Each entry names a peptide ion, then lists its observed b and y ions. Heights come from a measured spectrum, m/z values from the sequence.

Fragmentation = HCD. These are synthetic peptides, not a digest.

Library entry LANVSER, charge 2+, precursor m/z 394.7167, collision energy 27
175.119 = 22 [y1]
185.128 = 30 [b2]
299.171 = 9 [b3]
304.162 = 5 [y2]
338.175 = 1 [y6++]
391.194 = 30 [y3]
490.262 = 23 [y4]
604.305 = 100 [y5]
675.342 = 57 [y6]

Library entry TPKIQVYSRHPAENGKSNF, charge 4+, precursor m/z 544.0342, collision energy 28
166.086 = 54 [y1]
199.108 = 10 [b2]
280.129 = 6 [y2]
284.676 = 6 [b5++]
327.203 = 4 [b3]
334.211 = 6 [b6++]
367.161 = 4 [y3]
404.228 = 9 [b10+++]
436.579 = 10 [b11+++]
460.258 = 43 [b12+++]
482.230 = 100 [y9++]
495.256 = 6 [y4]
502.908 = 7 [y13+++]
503.272 = 48 [b13+++]
537.309 = 11 [b9++]
541.286 = 8 [b14+++]
552.278 = 14 [y5]
560.294 = 6 [b15+++]
568.345 = 17 [b5]
602.992 = 9 [b16+++]
605.838 = 99 [b10++]
616.311 = 10 [y16+++]
628.810 = 5 [y11++]
632.003 = 11 [b17+++]
659.010 = 35 [y17+++]
666.321 = 26 [y6]
670.017 = 11 [b18+++]
672.326 = 40 [y12++]
689.883 = 9 [b12++]
691.361 = 48 [y18+++]
753.858 = 45 [y13++]
795.363 = 37 [y7]
803.392 = 12 [y14++]
866.400 = 5 [y8]
923.963 = 4 [y16++]

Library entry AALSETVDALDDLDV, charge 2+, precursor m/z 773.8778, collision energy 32
118.086 = 32 [y1]
143.081 = 7 [b2]
233.113 = 100 [y2]
256.166 = 20 [b3]
343.198 = 12 [b4]
472.240 = 11 [b5]
573.288 = 16 [b6]
672.356 = 10 [b7]
787.383 = 23 [b8]
858.420 = 29 [b9]
971.504 = 10 [b10]
1201.558 = 14 [b12]

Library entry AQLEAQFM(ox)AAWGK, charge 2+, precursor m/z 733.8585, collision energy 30
147.113 = 21 [y1]
200.103 = 100 [b2]
204.134 = 22 [y2]
313.187 = 7 [b3]
390.214 = 30 [y3]
442.230 = 7 [b4]
532.288 = 20 [y5]
679.323 = 11 [y6]
826.392 = 20 [y7]
954.450 = 9 [y8]
1025.487 = 37 [y9]
1154.530 = 32 [y10]
1267.614 = 28 [y11]

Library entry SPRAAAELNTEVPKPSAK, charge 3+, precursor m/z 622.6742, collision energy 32
147.113 = 25 [y1]
185.092 = 6 [b2]
305.182 = 5 [y3]
314.195 = 10 [y6++]
363.729 = 7 [y7++]
402.235 = 48 [y4]
455.741 = 9 [b9++]
478.774 = 6 [y9++]
483.267 = 6 [b5]
506.265 = 18 [b10++]
530.330 = 7 [y5]
554.305 = 11 [b6]
570.786 = 6 [b11++]
627.382 = 100 [y6]
683.347 = 64 [b7]
726.451 = 20 [y7]
796.431 = 33 [b8]
855.493 = 17 [y8]
910.474 = 21 [b9]
956.541 = 16 [y9]
1011.522 = 6 [b10]
1070.584 = 7 [y10]
1140.564 = 21 [b11]
1239.633 = 8 [b12]

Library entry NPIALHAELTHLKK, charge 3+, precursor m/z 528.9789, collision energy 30
147.113 = 22 [y1]
212.103 = 5 [b2]
275.208 = 12 [y2]
325.187 = 11 [b3]
470.285 = 12 [y8++]
480.269 = 3 [b9++]
538.814 = 41 [y9++]
595.356 = 20 [y10++]
626.398 = 7 [y5]
630.875 = 100 [y11++]
687.417 = 64 [y12++]
735.943 = 26 [y13++]
739.482 = 6 [y6]
868.525 = 5 [y7]
939.562 = 16 [y8]
1076.621 = 5 [y9]

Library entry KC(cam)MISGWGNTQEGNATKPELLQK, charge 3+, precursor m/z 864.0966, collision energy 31
147.113 = 13 [y1]
275.171 = 14 [y2]
289.133 = 10 [b2]
388.255 = 11 [y3]
420.173 = 7 [b3]
501.340 = 9 [y4]
514.311 = 4 [y9++]
533.257 = 18 [b4]
568.255 = 10 [b10++]
571.332 = 4 [y10++]
599.843 = 9 [y11++]
620.289 = 6 [b5]
630.382 = 2 [y5]
664.364 = 6 [y12++]
677.311 = 4 [b6]
696.805 = 3 [b12++]
727.435 = 62 [y6]
778.918 = 4 [y14++]
817.856 = 5 [b15++]
863.390 = 12 [b7]
864.450 = 100 [y16++]
920.412 = 6 [b8]
956.578 = 16 [y8]
986.000 = 10 [y18++]
1027.615 = 10 [y9]
1029.516 = 21 [y19++]
1034.455 = 9 [b9]
1086.058 = 6 [y20++]
1102.017 = 3 [b20++]
1135.502 = 7 [b10]
1141.658 = 5 [y10]
1151.578 = 6 [y21++]
1198.679 = 18 [y11]
1222.589 = 3 [b22++]
1231.594 = 7 [y22++]
1263.561 = 5 [b11]
1327.722 = 11 [y12]
1392.604 = 3 [b12]
1449.625 = 2 [b13]
1455.780 = 3 [y13]
1556.828 = 2 [y14]
1563.668 = 2 [b14]
1735.753 = 3 [b16]

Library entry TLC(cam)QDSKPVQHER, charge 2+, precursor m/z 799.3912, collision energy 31
175.119 = 17 [y1]
215.139 = 8 [b2]
304.162 = 7 [y2]
375.170 = 15 [b3]
441.220 = 22 [y3]
569.279 = 12 [y4]
618.255 = 9 [b5]
668.347 = 6 [y5]
692.325 = 74 [y11++]
748.867 = 11 [y12++]
765.400 = 100 [y6]
893.495 = 7 [y7]
980.527 = 33 [y8]
1095.554 = 23 [y9]
1223.613 = 11 [y10]
1383.643 = 11 [y11]
1423.663 = 8 [b12]

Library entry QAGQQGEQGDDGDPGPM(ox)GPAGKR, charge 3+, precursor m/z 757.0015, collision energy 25
200.103 = 3 [b2]
257.124 = 13 [b3]
385.183 = 7 [b4]
415.221 = 4 [y8++]
492.258 = 100 [y10++]
513.242 = 7 [b5]
578.282 = 4 [y12++]
635.796 = 5 [y13++]
721.820 = 11 [y15++]
785.849 = 7 [y16++]
878.881 = 38 [y18++]
942.911 = 14 [y19++]
983.509 = 8 [y10]
999.413 = 4 [b10]
1006.940 = 13 [y20++]
1035.451 = 4 [y21++]
1286.488 = 16 [b13]